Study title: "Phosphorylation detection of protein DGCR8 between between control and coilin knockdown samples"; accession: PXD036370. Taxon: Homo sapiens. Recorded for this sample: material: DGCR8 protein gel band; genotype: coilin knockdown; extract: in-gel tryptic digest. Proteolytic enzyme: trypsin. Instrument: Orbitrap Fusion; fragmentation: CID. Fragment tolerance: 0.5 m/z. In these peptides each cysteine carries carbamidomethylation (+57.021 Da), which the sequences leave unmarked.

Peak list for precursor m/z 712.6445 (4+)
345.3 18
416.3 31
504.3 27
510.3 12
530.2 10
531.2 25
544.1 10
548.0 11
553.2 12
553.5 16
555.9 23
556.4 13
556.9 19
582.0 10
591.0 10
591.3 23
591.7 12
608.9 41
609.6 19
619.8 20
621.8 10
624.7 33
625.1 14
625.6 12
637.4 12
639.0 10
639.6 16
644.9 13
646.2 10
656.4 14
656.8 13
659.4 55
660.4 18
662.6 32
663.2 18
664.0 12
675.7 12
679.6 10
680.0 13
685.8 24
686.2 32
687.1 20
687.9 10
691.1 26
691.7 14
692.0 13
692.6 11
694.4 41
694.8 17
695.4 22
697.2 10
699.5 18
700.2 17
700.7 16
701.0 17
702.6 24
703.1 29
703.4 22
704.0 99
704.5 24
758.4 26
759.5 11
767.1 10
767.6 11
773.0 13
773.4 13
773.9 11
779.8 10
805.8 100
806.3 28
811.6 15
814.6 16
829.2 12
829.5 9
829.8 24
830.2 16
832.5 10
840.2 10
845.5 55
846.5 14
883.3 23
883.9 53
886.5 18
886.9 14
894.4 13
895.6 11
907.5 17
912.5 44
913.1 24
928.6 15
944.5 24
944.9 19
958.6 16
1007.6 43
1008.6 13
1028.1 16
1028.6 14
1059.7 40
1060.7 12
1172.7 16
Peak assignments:
  345.3 y3
  416.3 y4
  531.2 y5
  659.4 y6
  758.4 y7
  845.5 y8
  958.6 y9
  1059.7 y10
  1172.7 y11
  912.5 y17^2
  608.9 y17^3
  883.9 y24^3
  1007.6 b9-17
  660.4 y6+i
  759.5 y7+i
  846.5 y8+i
  1008.6 b9-17+i
  1060.7 y10+i
Sequence: QAESERPILPANQKLITLSVQDAPTK (almost certain)
PTMs: none; Elemental formula: C124H211N35O41; Error: -0.4 ppm; Share of listed intensity explained: 26%; Bonds covered: 11 of 25; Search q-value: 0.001; Species: Homo sapiens; Residues the ladder does not order: Q1-A2, E3-L9, P10-L15, P24-K26